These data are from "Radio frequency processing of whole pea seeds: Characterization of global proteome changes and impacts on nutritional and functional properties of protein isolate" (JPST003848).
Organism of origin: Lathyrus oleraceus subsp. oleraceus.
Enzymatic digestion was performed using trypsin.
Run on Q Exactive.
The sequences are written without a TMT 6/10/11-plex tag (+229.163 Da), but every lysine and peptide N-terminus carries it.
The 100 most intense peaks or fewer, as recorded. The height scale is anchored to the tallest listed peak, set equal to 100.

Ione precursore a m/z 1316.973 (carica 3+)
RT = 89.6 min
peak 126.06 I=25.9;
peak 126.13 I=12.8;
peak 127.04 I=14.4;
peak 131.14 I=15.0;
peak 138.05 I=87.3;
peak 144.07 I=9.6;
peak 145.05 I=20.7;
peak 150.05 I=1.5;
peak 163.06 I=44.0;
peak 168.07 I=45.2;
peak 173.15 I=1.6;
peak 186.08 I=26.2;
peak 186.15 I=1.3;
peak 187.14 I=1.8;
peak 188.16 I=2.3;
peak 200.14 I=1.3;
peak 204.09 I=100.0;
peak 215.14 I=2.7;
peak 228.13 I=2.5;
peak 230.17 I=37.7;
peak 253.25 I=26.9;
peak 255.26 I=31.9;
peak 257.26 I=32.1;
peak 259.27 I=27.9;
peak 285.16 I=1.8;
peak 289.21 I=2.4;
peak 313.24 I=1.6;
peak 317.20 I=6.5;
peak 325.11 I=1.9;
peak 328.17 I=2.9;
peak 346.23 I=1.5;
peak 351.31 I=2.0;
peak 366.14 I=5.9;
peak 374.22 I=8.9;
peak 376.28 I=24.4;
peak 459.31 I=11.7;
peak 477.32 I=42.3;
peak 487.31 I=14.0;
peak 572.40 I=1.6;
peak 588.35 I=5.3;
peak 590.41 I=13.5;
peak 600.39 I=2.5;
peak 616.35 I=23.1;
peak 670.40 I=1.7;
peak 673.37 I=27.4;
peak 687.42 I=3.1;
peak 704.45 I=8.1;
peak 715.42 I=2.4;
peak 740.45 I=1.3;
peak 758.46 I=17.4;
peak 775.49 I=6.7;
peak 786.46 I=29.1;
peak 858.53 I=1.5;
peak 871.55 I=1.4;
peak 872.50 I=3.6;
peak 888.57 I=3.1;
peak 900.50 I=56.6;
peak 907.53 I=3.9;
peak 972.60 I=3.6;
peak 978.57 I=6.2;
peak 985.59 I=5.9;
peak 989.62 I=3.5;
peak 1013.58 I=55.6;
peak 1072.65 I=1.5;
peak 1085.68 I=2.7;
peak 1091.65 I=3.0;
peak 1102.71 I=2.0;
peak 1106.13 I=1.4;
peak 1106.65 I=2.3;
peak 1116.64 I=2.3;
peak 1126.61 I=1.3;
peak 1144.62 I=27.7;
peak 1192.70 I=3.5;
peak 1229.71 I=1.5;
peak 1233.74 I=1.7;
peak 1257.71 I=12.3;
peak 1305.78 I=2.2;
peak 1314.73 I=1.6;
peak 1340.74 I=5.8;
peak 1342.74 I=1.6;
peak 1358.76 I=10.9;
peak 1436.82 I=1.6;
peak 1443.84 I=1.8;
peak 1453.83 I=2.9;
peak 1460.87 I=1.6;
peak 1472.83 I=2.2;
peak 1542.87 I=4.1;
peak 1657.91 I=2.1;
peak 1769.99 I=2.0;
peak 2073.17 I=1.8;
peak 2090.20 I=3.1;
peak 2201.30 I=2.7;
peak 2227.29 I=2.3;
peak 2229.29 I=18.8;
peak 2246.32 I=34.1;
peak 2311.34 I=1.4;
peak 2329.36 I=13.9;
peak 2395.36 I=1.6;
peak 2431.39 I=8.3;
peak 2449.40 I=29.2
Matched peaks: 376.28 [y1], 477.32 [y2], 590.41 [y3], 704.45 [y4], 775.49 [y5], 888.57 [y6], 989.62 [y7], 1102.71 [y8], 1233.74 [y9], 1460.87 [y11], 317.20 [b1], 374.22 [b2], 487.31 [b3], 616.35 [b4], 673.37 [b5], 786.46 [b6], 900.50 [b7], 1013.58 [b8], 1144.62 [b9], 1257.71 [b10], 1358.76 [b11], 1542.87 [b13], 1769.99 [b15], 572.40 [y3-H2O], 687.42 [y4-NH3], 758.46 [y5-NH3], 871.55 [y6-NH3], 972.60 [y7-NH3], 1085.68 [y8-NH3], 1443.84 [y11-NH3], 1126.61 [b9-H2O], 1340.74 [b11-H2O], 1453.83 [b12-H2O], 289.21 [a1], 346.23 [a2], 459.31 [a3], 588.35 [a4], 985.59 [a8], 1229.71 [a10], 138.05 [ox HexNAc fragment], 144.07 [ox HexNAc fragment], 168.07 [ox HexNAc-2H2O], 186.08 [ox HexNAc-H2O], 204.09 [ox HexNAc], 366.14 [ox HexHexNAc], 2246.32 [Y0], 2449.40 [Y1], 187.14 [LT-CO internal], 200.14 [LN-CO internal], 215.14 [LT internal], 228.13 [LN internal], 285.16 [GLN internal], 230.17 [whole tag], 126.13 [tag reporter], 131.14 [tag reporter]
Possible peptides:
1. SGLEGLNLMLTLAN(HexNAc2Hex8)ITK [probable]
PTMs: an N-glycan of composition HexNAc2Hex8 on N14 | Chemical formula: C158[13C]8H284N24[15N]2O79S | Calculated mass: 3947.8935 Da | Explained intensity: 72% | Organism: Pisum sativum | Order not fixed by the main ion series: none